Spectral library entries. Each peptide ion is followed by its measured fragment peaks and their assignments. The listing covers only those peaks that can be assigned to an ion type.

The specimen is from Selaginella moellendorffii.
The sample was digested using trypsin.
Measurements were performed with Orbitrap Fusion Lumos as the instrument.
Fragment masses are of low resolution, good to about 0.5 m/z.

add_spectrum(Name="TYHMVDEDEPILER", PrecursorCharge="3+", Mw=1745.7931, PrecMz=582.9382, Mz=np.array([304.25,314.40,402.39,417.38,418.42,496.53,530.51,531.53,533.40,552.01,560.99,609.59,627.56,628.55,632.45,666.04,722.77,747.49,748.58,756.65,757.72,871.66,876.57,877.52,991.64,992.66,1120.64,1121.66]), int=np.array([7,64,2,23,5,17,15,6,4,24,100,13,91,23,6,11,11,5,2,7,3,5,11,4,9,5,47,22]), ann=["y2","y5^2","b3","y3","y3 iso1","b8^2","y4","y4 iso1","b4","b9-H2O^2","b9^2","b10^2 or y5-H2O","y5","y5 iso1","b5","b11^2","b12^2","b6","b6 iso1","y6","y6 iso1","y7","b7","b7 iso1","b8","b8 iso1","b9","b9 iso1"])
Assignment confidence: 99%

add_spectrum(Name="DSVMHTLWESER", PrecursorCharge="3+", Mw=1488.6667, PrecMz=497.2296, Mz=np.array([203.24,302.25,383.93,391.28,392.67,476.95,485.93,520.41,521.40,529.57,541.54,550.61,595.10,635.61,644.65,671.43,706.48,707.43,766.56,767.61,784.56,785.48,970.73]), int=np.array([4,3,16,24,17,21,58,41,7,12,15,22,66,11,100,4,45,17,13,5,21,8,3]), ann=["b2","b3","b7-H2O^2","y3","b7^2","b8-H2O^2","b8^2","y4","y4 iso1","y8^2","b9-H2O^2","b9^2","y9^2","y10-H2O^2","y10^2","b6","y5","y5 iso1","b7-H2O","b7-H2O iso1","b7","b7 iso1","b8"])
Assignment confidence: 99%

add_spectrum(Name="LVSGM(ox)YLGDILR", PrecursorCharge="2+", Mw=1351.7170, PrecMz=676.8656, Mz=np.array([401.35,516.52,571.06,573.51,574.47,620.63,668.26,686.63,780.62,781.59,819.68,849.67,850.71,934.74,996.74,1053.78,1054.82,1140.84,1141.81,1178.83,1179.80]), int=np.array([6,8,54,44,7,11,100,20,18,7,5,23,13,6,7,22,6,90,39,32,13]), ann=["y3","y4","y10^2","y5","y5 iso1","y11^2","p-H2O^2","y6","b7","b7 iso1","b8-H2O","y7","y7 iso1","b9-H2O","y8","y9","y9 iso1","y10","y10 iso1","b11","b11 iso1"])
Assignment confidence: 99%

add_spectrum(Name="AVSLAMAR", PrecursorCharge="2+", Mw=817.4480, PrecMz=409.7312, Mz=np.array([171.15,175.19,258.22,324.99,353.33,354.29,371.36,377.34,378.28,401.02,442.28,448.41,449.36,561.48,562.47,573.52,648.52,649.53]), int=np.array([12,2,3,9,6,2,8,17,2,100,9,22,5,7,3,3,84,41]), ann=["b2","y1","b3","y6^2","b4-H2O","b4-H2O iso1","b4","y3","y3 iso1","p-H2O^2","b5","y4","y4 iso1","y5","y5 iso1","b6","y6","y6 iso1"])
Assignment confidence: 99%

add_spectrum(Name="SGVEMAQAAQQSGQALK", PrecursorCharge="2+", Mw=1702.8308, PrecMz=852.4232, Mz=np.array([516.57,557.40,575.37,603.49,731.67,774.59,828.61,829.66,930.69,1001.64,1002.75,1101.76,1112.81,1129.93,1130.91,1200.91,1201.93,1331.95,1373.92,1558.08,1559.05]), int=np.array([24,19,30,44,73,56,100,32,67,94,40,61,19,92,45,35,29,32,42,59,31]), ann=["y5","b6-H2O","b6","y6","y7","b8","b9-NH3","b9-NH3 iso1","y9","y10","y10 iso1","b11","y11-NH3","y11","y11 iso1","y12","y12 iso1","y13","b14","b16","b16 iso1"])
Assignment confidence: 99%